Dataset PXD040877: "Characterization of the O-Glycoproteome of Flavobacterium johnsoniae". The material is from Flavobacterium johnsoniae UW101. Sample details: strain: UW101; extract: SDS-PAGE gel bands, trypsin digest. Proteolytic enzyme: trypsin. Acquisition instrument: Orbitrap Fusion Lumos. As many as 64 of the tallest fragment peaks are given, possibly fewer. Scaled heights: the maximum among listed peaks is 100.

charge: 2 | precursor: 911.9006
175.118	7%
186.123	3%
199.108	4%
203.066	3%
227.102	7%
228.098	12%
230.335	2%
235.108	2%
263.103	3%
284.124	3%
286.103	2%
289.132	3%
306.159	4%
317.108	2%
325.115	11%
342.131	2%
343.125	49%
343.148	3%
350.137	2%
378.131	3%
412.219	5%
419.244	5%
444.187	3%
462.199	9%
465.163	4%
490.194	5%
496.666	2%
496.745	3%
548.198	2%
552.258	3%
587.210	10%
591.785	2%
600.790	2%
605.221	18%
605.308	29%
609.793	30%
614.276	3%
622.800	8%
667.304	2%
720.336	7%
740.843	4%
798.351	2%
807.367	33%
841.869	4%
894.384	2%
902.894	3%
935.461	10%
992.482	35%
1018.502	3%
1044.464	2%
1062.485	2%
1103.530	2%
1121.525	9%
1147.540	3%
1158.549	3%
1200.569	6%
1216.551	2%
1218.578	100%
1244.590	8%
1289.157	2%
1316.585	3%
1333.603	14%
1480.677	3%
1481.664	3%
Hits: {"(+26.02)-GGSDFDPEGKSDGEIMR": "90%"}
Precursor mass error: +1.5 ppm
Protein: Glutamate dehydrogenase (Fjoh_0708, A5FM33)
Protein positions: 127-143
Precursor neutral mass: 1821.787 Da
Residues whose order the peaks leave open: G1-G2, G13-E14
What each peak is:
175.118,y1
186.123,int GK
199.108,int PE-CO
203.066,int SD
227.102,int PE
228.098,b3
235.108,int DF-CO
263.103,int DF
284.124,int PEG
289.132,y2-NH3
306.159,y2
325.115,b4-H2O
342.131,int DPE
343.125,b4
350.137,int SDF
378.131,int DFD
412.219,int PEGK
419.244,y3
462.199,a5
465.163,int SDFD
490.194,b5
496.745,y9^2
552.258,y10-H2O^2
587.210,b6-H2O
600.790,y11-H2O^2
605.221,b6
605.308,y5
609.793,y11^2
614.276,int PEGKSD
667.304,y12^2
720.336,y6
740.843,y13^2
798.351,y14^2
807.367,y7
841.869,y15^2
902.894,p-H2O^2
935.461,y8
992.482,y9
1121.525,y10
1200.569,y11-H2O
1218.578,y11
1316.585,y12-NH3
1333.603,y12
1480.677,y13